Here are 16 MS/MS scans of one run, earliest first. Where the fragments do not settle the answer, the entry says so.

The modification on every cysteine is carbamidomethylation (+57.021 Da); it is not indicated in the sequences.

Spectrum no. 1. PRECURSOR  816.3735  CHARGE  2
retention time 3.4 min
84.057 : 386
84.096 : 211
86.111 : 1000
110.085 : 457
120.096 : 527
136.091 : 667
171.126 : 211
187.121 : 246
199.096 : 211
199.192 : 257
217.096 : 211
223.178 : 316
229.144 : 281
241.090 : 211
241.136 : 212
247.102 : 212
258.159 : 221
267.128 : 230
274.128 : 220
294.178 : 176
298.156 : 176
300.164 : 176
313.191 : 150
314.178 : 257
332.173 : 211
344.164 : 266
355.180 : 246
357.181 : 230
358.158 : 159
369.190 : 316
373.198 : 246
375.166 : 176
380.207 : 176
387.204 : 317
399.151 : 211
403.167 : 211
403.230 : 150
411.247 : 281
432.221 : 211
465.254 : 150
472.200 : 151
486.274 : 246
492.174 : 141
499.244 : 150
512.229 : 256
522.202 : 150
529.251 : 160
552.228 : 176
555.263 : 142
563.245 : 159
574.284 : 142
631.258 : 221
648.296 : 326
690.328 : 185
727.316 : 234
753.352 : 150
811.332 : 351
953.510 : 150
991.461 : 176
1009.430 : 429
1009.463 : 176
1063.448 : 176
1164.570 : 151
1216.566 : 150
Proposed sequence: no confident match

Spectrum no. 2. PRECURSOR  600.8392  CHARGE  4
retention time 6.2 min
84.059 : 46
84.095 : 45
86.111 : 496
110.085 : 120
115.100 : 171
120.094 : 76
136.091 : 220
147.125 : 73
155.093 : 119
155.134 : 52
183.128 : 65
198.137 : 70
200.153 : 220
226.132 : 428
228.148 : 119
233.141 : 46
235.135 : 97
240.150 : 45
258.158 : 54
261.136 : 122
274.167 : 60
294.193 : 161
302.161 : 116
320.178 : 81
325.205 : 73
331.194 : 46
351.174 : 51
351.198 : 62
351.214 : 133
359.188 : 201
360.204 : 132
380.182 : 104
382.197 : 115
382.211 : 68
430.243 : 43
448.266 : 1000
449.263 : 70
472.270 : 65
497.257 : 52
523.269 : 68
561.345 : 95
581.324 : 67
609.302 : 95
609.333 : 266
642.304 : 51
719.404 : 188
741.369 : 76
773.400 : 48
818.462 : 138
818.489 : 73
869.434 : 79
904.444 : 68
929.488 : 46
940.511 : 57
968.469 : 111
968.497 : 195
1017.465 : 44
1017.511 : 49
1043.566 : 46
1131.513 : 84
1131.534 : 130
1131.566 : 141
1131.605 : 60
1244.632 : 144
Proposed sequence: AIETQSSAKEKAIQAQIEGELR
Confidence: 0.55
Next best: other (prob. 0.45)
Identified fragments: 136.091: y2-NH3++ | 302.161: y5++ | 449.263: y8-H2O++ | 523.269: b10++ | 929.488: y17++ | 1043.566: y9 | 1244.632: b12

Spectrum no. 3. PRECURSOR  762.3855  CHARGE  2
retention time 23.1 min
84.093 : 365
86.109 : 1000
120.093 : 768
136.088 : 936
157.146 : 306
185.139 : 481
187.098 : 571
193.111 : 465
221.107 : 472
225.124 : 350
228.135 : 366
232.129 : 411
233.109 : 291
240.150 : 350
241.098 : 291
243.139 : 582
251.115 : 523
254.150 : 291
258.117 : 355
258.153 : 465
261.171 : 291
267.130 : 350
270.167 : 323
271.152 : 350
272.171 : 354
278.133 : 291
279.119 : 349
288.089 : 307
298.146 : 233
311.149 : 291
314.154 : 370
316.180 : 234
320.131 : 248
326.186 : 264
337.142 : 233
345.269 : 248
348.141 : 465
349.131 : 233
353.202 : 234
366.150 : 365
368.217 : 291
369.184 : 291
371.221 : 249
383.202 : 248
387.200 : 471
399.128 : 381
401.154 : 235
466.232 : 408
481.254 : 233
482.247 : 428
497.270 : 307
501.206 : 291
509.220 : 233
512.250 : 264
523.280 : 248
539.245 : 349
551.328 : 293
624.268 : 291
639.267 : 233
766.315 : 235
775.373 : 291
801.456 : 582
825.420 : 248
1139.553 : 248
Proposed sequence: not identified

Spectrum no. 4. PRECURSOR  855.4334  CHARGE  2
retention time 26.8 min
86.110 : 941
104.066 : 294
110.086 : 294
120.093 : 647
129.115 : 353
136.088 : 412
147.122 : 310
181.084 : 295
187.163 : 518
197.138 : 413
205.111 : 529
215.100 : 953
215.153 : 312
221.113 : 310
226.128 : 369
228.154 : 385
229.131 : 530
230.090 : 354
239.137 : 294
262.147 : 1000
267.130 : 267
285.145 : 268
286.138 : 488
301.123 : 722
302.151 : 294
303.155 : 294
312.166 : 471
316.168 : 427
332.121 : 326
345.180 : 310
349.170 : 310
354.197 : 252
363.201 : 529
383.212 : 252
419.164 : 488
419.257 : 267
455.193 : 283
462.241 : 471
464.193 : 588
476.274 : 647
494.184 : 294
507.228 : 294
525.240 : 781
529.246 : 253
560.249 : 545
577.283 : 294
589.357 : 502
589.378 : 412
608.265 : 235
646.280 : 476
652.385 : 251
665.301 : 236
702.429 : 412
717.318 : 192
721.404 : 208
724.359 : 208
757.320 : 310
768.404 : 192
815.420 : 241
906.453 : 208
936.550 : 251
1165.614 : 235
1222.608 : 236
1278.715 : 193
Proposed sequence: none found

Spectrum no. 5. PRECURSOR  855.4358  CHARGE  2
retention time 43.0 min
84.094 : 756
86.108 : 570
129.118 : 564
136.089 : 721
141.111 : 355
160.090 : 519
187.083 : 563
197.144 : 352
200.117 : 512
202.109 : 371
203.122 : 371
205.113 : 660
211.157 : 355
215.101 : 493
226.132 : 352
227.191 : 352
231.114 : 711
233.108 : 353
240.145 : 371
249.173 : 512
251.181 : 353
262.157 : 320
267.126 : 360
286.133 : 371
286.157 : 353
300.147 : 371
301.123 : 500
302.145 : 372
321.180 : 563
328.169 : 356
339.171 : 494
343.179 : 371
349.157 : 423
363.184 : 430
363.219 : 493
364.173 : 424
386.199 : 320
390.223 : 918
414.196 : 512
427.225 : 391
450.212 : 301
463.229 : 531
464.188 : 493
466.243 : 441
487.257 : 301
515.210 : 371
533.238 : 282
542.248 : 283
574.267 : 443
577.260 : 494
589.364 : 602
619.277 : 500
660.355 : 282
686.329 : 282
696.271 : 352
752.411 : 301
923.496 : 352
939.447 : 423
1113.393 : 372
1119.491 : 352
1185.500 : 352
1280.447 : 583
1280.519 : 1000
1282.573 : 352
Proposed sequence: no confident match

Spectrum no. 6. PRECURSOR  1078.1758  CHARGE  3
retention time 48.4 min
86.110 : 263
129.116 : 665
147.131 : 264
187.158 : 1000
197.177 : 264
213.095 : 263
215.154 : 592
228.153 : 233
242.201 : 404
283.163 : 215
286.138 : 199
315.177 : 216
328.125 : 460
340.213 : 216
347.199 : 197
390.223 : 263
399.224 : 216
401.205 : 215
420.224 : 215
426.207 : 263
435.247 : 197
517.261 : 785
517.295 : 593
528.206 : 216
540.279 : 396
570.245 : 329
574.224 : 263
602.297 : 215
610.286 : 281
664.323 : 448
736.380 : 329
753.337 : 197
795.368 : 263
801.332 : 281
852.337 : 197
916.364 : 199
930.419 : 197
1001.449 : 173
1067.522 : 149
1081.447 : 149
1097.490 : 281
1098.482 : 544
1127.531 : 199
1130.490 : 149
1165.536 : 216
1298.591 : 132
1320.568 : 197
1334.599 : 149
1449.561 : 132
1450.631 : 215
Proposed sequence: unassigned

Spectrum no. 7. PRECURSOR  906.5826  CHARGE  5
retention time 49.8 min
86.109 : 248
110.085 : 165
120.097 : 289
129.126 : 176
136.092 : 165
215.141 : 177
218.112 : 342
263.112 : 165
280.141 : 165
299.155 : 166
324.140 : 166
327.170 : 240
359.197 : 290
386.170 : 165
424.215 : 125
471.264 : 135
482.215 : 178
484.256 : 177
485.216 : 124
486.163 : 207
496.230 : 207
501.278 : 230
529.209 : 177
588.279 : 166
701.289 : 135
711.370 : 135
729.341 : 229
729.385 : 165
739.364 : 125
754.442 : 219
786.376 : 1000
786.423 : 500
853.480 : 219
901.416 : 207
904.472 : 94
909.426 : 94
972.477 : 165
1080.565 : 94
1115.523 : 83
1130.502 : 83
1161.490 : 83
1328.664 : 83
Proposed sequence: unassigned

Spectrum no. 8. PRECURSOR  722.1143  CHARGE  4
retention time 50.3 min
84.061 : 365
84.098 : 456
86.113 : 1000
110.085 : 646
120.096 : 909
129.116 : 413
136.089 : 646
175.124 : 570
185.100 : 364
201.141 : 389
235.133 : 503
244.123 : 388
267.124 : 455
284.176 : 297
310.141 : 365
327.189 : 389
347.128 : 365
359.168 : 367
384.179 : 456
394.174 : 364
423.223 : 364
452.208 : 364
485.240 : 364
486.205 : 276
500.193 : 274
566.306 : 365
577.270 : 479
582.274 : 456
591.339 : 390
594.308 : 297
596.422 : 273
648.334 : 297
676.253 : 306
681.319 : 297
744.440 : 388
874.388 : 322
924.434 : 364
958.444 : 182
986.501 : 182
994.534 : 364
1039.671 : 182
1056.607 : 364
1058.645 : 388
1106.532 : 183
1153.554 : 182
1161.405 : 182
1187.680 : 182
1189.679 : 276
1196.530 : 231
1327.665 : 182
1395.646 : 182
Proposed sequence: unidentified

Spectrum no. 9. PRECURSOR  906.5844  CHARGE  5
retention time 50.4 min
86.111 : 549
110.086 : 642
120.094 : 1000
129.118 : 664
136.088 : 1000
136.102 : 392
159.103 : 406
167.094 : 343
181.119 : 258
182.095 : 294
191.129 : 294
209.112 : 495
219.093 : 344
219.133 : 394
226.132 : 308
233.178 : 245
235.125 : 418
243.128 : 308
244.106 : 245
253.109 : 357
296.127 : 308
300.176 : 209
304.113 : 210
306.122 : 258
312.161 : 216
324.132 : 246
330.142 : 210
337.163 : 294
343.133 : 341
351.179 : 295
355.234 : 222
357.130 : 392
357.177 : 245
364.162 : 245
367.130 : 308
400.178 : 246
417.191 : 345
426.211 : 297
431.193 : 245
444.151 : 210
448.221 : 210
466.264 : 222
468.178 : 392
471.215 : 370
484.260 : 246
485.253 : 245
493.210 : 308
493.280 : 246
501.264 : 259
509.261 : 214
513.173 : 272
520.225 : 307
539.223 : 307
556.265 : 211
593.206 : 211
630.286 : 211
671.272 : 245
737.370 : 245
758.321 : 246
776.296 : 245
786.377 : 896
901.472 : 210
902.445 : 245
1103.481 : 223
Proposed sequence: none found

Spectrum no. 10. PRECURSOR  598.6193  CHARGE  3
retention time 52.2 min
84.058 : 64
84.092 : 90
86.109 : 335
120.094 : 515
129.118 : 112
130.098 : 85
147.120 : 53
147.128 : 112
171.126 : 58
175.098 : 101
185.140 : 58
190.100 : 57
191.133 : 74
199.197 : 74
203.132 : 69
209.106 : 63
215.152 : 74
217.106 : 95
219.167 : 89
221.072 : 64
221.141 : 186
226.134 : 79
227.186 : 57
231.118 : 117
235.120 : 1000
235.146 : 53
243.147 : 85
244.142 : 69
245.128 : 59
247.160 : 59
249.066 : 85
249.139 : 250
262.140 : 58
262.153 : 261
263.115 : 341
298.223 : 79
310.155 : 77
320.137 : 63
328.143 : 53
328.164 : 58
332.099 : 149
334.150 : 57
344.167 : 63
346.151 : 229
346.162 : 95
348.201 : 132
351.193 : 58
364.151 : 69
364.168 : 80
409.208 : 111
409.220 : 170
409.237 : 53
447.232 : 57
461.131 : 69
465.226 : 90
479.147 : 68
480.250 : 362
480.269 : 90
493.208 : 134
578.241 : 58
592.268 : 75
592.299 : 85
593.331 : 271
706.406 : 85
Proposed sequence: FSIPYTEYSIAPYDK
Confidence: 0.55
Next best: other (prob. 0.45)
Identified fragments: 217.106: b2-H2O | 262.140: y2 | 348.201: b3

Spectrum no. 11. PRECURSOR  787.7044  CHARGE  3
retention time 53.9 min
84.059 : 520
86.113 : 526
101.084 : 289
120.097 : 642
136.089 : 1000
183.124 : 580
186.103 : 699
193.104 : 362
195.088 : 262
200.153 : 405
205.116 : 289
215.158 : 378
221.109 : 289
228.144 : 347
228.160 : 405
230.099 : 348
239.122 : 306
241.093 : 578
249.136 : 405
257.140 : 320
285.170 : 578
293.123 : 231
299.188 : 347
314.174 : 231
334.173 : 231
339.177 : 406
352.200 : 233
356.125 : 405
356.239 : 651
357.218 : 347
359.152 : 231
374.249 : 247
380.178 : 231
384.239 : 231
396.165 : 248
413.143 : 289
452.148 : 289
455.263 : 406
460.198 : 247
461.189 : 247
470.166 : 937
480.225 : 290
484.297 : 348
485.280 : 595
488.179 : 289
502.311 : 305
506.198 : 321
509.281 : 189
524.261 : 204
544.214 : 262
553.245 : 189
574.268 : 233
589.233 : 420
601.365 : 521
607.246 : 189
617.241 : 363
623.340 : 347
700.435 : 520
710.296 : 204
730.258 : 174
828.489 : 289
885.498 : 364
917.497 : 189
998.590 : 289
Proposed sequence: unknown

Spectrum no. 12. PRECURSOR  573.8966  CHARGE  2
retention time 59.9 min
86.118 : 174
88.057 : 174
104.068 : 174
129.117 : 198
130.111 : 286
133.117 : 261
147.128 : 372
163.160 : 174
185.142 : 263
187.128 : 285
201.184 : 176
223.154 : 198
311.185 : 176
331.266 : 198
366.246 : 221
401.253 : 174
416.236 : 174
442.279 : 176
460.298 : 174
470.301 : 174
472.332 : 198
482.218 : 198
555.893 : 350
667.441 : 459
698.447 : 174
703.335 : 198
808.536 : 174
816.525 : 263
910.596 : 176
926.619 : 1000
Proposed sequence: no confident match

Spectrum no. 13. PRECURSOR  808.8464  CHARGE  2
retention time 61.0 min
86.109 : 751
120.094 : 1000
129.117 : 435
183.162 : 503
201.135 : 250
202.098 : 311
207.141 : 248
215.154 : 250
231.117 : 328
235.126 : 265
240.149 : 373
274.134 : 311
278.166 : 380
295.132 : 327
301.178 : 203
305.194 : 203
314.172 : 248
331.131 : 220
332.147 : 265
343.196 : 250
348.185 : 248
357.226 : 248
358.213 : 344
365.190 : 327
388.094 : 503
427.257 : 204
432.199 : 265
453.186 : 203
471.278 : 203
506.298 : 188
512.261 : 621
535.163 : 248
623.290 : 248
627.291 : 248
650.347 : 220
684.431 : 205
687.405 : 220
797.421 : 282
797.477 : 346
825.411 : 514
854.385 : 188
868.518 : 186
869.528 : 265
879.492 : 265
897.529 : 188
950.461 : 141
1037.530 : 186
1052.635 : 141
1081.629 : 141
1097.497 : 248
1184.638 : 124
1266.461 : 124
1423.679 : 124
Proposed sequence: no peptide assigned

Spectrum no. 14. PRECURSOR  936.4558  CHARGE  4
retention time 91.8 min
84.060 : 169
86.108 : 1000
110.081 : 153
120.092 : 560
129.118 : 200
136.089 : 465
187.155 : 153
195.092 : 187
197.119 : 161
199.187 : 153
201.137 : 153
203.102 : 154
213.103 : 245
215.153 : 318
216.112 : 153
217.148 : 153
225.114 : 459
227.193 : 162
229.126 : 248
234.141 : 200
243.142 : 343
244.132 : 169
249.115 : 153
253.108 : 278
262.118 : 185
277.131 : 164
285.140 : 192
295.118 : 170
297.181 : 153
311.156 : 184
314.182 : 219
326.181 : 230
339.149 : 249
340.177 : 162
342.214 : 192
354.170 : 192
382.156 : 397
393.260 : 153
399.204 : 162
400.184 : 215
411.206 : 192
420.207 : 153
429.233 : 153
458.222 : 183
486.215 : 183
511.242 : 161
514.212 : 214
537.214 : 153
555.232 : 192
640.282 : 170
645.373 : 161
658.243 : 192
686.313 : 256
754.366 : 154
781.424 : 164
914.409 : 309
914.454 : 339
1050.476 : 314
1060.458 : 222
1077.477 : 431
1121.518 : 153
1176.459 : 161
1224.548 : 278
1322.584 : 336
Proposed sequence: no peptide assigned

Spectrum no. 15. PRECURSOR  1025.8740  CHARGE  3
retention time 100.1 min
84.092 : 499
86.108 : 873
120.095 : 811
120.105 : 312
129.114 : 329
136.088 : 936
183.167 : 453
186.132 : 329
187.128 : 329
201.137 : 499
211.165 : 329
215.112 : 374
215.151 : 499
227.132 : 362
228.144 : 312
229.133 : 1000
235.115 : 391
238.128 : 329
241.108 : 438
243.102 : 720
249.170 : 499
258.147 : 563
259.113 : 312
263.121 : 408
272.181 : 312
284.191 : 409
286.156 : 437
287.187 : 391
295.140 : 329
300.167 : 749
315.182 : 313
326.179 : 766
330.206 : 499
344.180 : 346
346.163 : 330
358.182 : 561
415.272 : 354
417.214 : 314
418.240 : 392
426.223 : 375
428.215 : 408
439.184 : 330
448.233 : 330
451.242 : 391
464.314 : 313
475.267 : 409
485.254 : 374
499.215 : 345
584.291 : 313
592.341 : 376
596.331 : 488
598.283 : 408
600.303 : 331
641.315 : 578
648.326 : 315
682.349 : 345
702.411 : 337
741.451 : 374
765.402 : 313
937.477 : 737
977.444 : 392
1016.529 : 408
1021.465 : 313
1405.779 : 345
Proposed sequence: unidentified

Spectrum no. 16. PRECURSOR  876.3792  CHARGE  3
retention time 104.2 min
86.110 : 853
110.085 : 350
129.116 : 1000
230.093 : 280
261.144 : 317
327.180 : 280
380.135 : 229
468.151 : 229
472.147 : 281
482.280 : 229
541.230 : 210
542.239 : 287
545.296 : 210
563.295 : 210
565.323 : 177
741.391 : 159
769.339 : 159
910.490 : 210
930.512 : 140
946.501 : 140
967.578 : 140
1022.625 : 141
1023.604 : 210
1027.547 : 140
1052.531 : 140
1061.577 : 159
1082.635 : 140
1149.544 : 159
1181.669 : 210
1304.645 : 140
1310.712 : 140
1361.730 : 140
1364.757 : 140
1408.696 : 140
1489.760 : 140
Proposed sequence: none found

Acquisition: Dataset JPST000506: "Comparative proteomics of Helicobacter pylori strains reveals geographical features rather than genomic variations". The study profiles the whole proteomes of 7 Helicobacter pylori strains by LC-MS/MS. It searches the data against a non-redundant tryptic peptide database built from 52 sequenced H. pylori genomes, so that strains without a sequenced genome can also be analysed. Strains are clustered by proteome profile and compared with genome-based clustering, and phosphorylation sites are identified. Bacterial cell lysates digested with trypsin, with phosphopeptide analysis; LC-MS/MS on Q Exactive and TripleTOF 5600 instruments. Conditions of this sample: organism: Helicobacter pylori. The proteins were cleaved with trypsin.